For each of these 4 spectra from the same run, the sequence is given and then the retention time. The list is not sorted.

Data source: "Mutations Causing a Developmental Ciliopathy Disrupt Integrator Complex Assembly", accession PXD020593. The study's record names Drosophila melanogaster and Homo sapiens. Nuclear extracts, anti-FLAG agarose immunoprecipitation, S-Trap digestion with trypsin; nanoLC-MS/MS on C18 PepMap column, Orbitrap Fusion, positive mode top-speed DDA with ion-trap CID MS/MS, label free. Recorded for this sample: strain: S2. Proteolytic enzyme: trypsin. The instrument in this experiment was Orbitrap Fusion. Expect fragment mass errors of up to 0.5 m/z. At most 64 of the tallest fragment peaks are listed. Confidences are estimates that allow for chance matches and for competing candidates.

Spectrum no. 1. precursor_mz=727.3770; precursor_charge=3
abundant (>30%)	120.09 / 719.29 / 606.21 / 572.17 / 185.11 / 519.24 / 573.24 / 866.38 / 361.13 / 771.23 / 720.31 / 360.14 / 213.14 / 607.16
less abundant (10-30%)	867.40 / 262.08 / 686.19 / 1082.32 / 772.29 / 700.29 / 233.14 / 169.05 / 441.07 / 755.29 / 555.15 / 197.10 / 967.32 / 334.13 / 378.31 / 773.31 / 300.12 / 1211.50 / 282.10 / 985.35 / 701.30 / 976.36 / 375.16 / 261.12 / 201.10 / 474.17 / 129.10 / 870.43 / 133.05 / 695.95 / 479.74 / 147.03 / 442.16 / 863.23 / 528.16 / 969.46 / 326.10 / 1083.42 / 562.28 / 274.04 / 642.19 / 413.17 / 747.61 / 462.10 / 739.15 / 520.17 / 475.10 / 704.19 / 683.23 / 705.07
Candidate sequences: {"VISLC[Carbamidomethyl]ISPVEDTFLSGSLDK": 0.99}
Matched peaks: 147.03 = y1, 262.08 = y2, 375.16 = y3, 462.10 = y4, 519.24 = y5, 606.21 = y6, 719.29 = y7, 360.14 = y7 2+, 866.38 = y8, 967.32 = y9, 1082.32 = y10, 1211.50 = y11, 704.19 = y13 2+, 213.14 = b2, 300.12 = b3, 413.17 = b4, 686.19 = b6, 870.43 = b8, 969.46 = b9, 282.10 = b3-H2O, 555.15 = b5-H2O, 755.29 = b7-H2O, 185.11 = a2, 120.09 = F immonium, 520.17 = y5 M+1, 607.16 = y6 M+1, 720.31 = y7 M+1, 867.40 = y8 M+1, 1083.42 = y10 M+1
Elution time: 34.8 minutes

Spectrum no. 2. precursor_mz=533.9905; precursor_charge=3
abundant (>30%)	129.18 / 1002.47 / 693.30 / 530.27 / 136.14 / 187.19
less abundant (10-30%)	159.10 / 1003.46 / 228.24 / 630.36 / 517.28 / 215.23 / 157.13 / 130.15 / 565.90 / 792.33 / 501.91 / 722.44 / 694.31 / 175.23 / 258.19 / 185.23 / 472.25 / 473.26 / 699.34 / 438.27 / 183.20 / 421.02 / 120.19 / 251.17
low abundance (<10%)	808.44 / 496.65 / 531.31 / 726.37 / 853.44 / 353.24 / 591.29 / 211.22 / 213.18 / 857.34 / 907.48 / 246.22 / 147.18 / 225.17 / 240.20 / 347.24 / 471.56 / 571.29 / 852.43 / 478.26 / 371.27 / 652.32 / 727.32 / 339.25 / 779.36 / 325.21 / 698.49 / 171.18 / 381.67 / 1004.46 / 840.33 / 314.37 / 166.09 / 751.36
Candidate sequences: {"GVTIVKPIVYGNIAR": 0.99}
Matched peaks: 175.23 = y1, 246.22 = y2, 473.26 = y4, 530.27 = y5, 693.30 = y6, 347.24 = y6 2+, 792.33 = y7, 1002.47 = y9, 501.91 = y9 2+, 565.90 = y10 2+, 722.44 = y13 2+, 157.13 = b2, 258.19 = b3, 371.27 = b4, 808.44 = b8, 907.48 = b9, 240.20 = b3-H2O, 353.24 = b4-H2O, 339.25 = b7-H2O 2+, 129.18 = a2, 136.14 = Y immonium, 531.31 = y5 M+1, 694.31 = y6 M+1, 1003.46 = y9 M+1
Elution time: 21.7 minutes

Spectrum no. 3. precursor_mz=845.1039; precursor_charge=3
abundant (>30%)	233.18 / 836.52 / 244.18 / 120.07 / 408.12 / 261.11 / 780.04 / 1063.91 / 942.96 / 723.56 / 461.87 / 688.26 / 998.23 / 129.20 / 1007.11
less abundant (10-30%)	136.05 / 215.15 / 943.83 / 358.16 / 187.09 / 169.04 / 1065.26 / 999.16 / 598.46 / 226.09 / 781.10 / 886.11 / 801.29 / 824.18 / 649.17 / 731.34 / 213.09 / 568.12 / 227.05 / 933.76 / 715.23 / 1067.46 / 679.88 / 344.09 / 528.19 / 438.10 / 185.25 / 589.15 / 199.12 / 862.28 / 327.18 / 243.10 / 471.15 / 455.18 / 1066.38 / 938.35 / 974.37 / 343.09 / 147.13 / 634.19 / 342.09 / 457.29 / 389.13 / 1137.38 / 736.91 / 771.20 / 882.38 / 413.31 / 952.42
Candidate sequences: {"FLM[Oxidation]LQNVLLSYQEHLC[Carbamidomethyl]GLNPK": 0.99}
Matched peaks: 147.13 = y1, 244.18 = y2, 358.16 = y3, 471.15 = y4, 528.19 = y5, 688.26 = y6, 801.29 = y7, 938.35 = y8, 1067.46 = y9, 598.46 = y10 2+, 679.88 = y11 2+, 723.56 = y12 2+, 780.04 = y13 2+, 836.52 = y14 2+, 886.11 = y15 2+, 942.96 = y16 2+, 1007.11 = y17 2+, 1063.91 = y18 2+, 261.11 = b2, 408.12 = b3, 649.17 = b5, 862.28 = b7, 226.09 = y2-H2O, 243.10 = b2-H2O, 233.18 = a2, 120.07 = F immonium, 136.05 = Y immonium
Elution time: 33.1 minutes

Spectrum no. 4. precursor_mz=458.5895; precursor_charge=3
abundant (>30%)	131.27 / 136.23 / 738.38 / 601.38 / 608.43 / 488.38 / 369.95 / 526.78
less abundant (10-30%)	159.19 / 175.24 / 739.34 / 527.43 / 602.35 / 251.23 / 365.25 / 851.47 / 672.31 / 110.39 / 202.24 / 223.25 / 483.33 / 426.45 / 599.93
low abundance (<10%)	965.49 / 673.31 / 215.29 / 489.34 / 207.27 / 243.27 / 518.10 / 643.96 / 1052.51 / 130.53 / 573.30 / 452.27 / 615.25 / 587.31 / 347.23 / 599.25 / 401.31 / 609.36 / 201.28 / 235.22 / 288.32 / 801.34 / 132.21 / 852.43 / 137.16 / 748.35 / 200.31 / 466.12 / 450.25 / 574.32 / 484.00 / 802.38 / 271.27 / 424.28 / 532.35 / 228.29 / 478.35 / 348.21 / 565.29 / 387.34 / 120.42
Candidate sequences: {"SAYSNLHLSLLR": 0.99}
Matched peaks: 175.24 = y1, 288.32 = y2, 401.31 = y3, 201.28 = y3 2+, 488.38 = y4, 601.38 = y5, 738.38 = y6, 369.95 = y6 2+, 851.47 = y7, 426.45 = y7 2+, 965.49 = y8, 483.33 = y8 2+, 1052.51 = y9, 526.78 = y9 2+, 608.43 = y10 2+, 643.96 = y11 2+, 159.19 = b2, 387.34 = b7 2+, 131.27 = a2, 136.23 = Y immonium, 489.34 = y4 M+1, 602.35 = y5 M+1, 739.34 = y6 M+1, 852.43 = y7 M+1
Elution time: 22.2 minutes